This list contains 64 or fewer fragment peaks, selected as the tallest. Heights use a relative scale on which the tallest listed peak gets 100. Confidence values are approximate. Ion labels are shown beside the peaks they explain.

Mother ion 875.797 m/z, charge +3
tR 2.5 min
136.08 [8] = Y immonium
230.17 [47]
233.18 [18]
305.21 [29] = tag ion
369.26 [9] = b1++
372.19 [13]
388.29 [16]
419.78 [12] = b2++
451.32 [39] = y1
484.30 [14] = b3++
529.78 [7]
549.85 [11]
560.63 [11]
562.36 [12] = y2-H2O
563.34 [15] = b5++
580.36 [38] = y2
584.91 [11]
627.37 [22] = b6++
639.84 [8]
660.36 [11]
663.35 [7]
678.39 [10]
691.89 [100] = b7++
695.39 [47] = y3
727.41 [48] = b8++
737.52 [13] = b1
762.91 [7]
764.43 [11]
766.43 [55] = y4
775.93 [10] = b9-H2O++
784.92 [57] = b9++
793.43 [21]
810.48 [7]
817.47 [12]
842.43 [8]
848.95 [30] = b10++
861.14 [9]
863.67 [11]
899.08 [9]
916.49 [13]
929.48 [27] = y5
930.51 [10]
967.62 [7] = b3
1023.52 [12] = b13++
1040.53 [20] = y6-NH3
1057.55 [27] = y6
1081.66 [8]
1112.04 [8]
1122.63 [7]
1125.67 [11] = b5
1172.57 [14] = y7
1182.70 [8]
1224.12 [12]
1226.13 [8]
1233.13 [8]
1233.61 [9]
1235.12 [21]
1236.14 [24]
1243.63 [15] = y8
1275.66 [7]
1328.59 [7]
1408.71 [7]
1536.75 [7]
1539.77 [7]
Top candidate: (+304.21)-K(+304.21)TEGTQEADQYADEK(+304.21)
Confidence: 0.99
Close rivals: none found
Formula: C94[13C]21H184N22[15N]6O40
Calculated mass: 2624.3751 Da
Matched intensity: 62%
Bond coverage: 13 of 14
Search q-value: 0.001
From protein: A-kinase anchor protein 12 (AKAP12, Q02952)
Location: 1260-1274
Precursor neutral mass: 2624.369 Da

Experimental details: The sample was obtained from Homo sapiens. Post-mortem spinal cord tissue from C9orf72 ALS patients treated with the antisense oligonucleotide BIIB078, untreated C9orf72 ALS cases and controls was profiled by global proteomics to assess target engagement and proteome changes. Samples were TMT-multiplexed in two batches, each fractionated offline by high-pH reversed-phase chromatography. Recorded for this sample: run type: fraction series; material: spinal cord tissue; extract: high-pH reversed-phase peptide fraction; fraction: 57. The proteins were cleaved with trypsin. Instrument and fragmentation method: Orbitrap Astral, HCD.